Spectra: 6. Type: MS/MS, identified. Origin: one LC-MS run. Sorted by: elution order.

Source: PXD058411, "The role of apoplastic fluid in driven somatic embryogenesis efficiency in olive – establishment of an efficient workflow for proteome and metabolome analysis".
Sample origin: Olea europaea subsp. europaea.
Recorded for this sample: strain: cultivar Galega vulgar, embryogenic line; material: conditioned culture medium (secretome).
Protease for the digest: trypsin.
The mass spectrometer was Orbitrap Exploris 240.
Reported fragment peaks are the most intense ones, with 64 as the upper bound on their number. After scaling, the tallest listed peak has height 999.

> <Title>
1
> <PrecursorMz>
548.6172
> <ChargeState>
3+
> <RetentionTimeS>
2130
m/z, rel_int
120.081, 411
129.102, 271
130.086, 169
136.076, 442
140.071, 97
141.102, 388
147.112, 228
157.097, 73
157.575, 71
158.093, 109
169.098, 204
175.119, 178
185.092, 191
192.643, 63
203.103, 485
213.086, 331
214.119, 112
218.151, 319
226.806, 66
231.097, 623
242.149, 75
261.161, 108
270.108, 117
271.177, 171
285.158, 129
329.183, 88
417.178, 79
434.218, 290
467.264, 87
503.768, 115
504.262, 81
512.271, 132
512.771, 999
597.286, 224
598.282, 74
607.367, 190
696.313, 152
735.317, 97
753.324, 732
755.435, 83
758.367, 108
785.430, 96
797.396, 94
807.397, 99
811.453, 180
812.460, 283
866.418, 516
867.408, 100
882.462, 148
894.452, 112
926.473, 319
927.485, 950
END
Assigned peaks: [(147.11, "y1 +K"), (218.15, "y2 +A"), (434.22, "y4 +TD"), (597.29, "y5 +Y"), (797.40, "y7 +SI"), (894.45, "y8 +P"), (214.12, "b2 +VN"), (285.16, "b3 +A"), (129.10, "y1-H2O"), (130.09, "y1-NH3"), (136.08, "immonium Y")]
Putative peptide: VNALYSTPSIYTDAK via the M+1 peak
Match probability: 0.99
Monoisotopic mass: 1641.8250 Da
Share of listed intensity explained: 20%

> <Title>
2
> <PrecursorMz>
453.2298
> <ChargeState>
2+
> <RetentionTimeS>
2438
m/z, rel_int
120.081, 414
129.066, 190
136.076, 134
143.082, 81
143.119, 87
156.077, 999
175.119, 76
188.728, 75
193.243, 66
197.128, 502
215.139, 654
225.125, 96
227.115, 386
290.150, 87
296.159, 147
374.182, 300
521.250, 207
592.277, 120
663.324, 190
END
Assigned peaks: [(156.08, "y1 +H"), (227.12, "y2 +A"), (374.18, "y3 +F"), (521.25, "y4 +F"), (663.32, "y6 +AA"), (225.13, "b2-H2O"), (296.16, "b3-H2O"), (215.14, "a2"), (143.08, "AA internal"), (290.15, "AAF internal"), (120.08, "immonium F")]
Putative peptide: EIAAFFAH
Match probability: 0.99
Monoisotopic mass: 904.4443 Da
Share of listed intensity explained: 74%

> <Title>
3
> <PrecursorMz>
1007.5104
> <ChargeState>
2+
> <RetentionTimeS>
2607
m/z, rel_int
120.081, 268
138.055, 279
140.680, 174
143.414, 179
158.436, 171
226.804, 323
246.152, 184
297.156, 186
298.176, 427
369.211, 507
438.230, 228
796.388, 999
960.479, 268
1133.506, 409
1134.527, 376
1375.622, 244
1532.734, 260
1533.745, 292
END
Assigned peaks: [(438.23, "y4"), (796.39, "y8"), (1133.51, "y11 +SSY"), (1532.73, "y15"), (298.18, "b3 +SPL"), (369.21, "b4 +A"), (120.08, "immonium F"), (1533.75, "y15 13C")]
Putative peptide: SPLALSALQSSYPSSSGSFK
Match probability: 0.90
Monoisotopic mass: 2013.0055 Da
Share of listed intensity explained: 59%
Protein match: glucan endo-1,3-beta-D-glucosidase (OLEA9_A078014, A0A8S0UNL5)

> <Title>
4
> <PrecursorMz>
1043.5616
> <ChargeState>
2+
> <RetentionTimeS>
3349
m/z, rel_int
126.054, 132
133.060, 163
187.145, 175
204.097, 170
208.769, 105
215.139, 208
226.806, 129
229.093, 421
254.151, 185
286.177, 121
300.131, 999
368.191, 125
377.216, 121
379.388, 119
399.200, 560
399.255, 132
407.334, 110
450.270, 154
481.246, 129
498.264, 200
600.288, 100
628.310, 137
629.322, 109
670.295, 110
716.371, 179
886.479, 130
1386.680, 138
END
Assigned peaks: [(133.06, "y1 +N"), (204.10, "y2 +A"), (229.09, "b2 +NN"), (300.13, "b3 +A"), (399.20, "b4 +V"), (498.26, "b5 +V"), (716.37, "b7 +FA"), (886.48, "b9 +GL"), (481.25, "b5-NH3"), (628.31, "b6-NH3"), (187.15, "IT-CO internal"), (215.14, "IT internal"), (254.15, "PGV internal"), (286.18, "TIA internal"), (368.19, "NPGV internal")]
Putative peptide: NNAVVFAGLSSQNPGVITIAN
Match probability: 0.90
Monoisotopic mass: 2085.0855 Da
Share of listed intensity explained: 73%

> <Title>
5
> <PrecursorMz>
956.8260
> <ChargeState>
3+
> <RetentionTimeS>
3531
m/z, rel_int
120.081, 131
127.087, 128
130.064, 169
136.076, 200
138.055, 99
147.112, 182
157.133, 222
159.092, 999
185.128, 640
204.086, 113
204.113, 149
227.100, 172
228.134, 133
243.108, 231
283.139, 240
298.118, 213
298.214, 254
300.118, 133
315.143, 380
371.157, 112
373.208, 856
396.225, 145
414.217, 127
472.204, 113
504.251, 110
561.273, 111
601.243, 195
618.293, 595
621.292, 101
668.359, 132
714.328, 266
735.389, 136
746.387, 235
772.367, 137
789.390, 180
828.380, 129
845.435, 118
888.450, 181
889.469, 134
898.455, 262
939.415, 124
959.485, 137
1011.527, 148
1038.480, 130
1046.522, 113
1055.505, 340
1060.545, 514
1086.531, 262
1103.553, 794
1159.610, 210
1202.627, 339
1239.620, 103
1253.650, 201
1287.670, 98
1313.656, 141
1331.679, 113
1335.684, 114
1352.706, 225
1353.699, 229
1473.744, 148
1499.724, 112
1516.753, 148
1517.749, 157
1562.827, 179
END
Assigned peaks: [(147.11, "y1 +K"), (373.21, "y3 +PE"), (504.25, "y4 +M"), (561.27, "y5 +G"), (618.29, "y6 +G"), (789.39, "y7 +K(carb)"), (888.45, "y8 +V"), (959.49, "y9 +A"), (1046.52, "y10 +S"), (1103.55, "y11 +G"), (1202.63, "y12 +V"), (1516.75, "y14 +WQ"), (185.13, "b2 +LA"), (298.21, "b3 +L"), (668.36, "b7"), (898.46, "b9 +TE"), (1011.53, "b10 +L"), (1253.65, "b12 +NQ"), (1352.71, "b13 +V"), (772.37, "y7-NH3"), (1086.53, "y11-NH3"), (1313.66, "y13-NH3"), (1499.72, "y14-NH3"), (1335.68, "b13-NH3"), (1239.62, "b24-H2O++"), (157.13, "a2"), (228.13, "LN internal"), (243.11, "NQ internal"), (300.12, "PSD internal"), (315.14, "WQ internal"), (371.16, "PSDA internal"), (472.20, "PSDAT internal"), (601.24, "PSDATE internal"), (159.09, "immonium W"), (1353.70, "b13 13C"), (1517.75, "y14 13C")]
Putative peptide: LALPSDATELNQVWQVGSAVK(carb)GGMPEK
Match probability: 0.90
Monoisotopic mass: 2867.4487 Da
Share of listed intensity explained: 66%
Protein match: Cytochrome b561 and DOMON domain-containing At3g25290-like (OLEA9_A029057, A0A8S0QED5)

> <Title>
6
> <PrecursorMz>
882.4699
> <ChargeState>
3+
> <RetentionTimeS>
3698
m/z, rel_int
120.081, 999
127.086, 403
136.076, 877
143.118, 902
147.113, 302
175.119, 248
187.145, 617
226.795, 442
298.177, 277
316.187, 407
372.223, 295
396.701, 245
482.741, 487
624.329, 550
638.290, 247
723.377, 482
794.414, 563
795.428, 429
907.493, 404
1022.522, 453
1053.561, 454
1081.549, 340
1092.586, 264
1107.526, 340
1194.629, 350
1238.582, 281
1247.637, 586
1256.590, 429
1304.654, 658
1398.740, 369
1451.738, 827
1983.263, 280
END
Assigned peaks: [(175.12, "y1 +R"), (723.38, "y6"), (794.41, "y7 +A"), (907.49, "y8 +L"), (1022.52, "y9 +D"), (1247.64, "y11 +PQ"), (624.33, "y11++"), (1304.65, "y12 +G"), (1451.74, "y13 +F"), (1081.55, "b10"), (1194.63, "b11 +L"), (1398.74, "b13 +FG"), (482.74, "b9-H2O++"), (1053.56, "a10"), (120.08, "immonium F"), (136.08, "immonium Y")]
Putative peptide: GRPEDQLVSVLFGPQDLASGLYQR
Match probability: 0.90
Monoisotopic mass: 2644.3609 Da
Share of listed intensity explained: 58%
Protein match: Salicylic acid-binding 2 (OLEA9_A038228, A0A8S0U4K2)